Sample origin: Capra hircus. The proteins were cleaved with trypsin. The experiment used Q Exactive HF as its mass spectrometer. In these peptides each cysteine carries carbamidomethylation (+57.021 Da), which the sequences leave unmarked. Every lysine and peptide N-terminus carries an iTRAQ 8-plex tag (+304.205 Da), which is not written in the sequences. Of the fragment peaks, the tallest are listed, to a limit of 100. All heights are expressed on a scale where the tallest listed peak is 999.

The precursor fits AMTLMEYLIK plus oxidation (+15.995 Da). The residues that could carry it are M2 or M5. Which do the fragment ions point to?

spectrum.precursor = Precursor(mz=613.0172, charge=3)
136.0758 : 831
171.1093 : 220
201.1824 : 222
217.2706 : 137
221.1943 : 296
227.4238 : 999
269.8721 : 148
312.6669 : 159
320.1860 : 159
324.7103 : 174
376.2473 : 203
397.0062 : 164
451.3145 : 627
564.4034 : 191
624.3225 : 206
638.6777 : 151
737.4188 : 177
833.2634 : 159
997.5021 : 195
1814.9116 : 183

The site turns out to be M2: AM(ox)TLMEYLIK. Modification at M2 explains b3 at 624.3225 and b4 at 737.4188; modification at M5 does not.

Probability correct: 0.99
Marked peaks: 451.3145 [y1] | 564.4034 [y2] | 376.2473 [b1] | 624.3225 [b3] | 737.4188 [b4] | 997.5021 [b6] | 136.0758 [Imm-Y]